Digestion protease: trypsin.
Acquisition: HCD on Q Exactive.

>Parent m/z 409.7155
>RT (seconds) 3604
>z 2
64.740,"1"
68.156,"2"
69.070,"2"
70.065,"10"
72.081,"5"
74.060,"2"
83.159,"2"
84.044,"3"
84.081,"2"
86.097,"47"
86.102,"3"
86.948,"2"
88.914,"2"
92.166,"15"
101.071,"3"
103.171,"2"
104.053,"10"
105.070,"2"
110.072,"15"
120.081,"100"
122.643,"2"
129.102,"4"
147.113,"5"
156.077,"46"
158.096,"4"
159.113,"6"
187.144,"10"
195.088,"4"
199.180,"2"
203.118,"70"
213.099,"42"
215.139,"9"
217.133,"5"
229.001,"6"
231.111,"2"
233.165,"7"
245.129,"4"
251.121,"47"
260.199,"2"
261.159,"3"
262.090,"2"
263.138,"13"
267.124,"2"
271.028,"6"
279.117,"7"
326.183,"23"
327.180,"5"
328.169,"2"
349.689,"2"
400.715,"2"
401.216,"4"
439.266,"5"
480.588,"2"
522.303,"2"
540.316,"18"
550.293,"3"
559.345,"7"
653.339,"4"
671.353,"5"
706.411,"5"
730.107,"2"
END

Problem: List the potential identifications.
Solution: FMTLLGH, 0.99

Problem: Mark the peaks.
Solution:
m/z 74.06: imm T
m/z 86.10: imm L/I
m/z 104.05: imm M
m/z 110.07: imm H
m/z 120.08: imm F
m/z 156.08: y1
m/z 187.14: int. TL-CO
m/z 195.09: y2-H2O
m/z 213.10: y2
m/z 215.14: int. TL
m/z 251.12: a2
m/z 279.12: b2
m/z 326.18: y3
m/z 327.18: y6-H2O^2
m/z 400.72: precursor-H2O^2
m/z 439.27: y4
m/z 522.30: y5-H2O
m/z 540.32: y5
m/z 653.34: y6-H2O
m/z 671.35: y6

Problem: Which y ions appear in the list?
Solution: y1, y2, y3, y4, y5 and y6.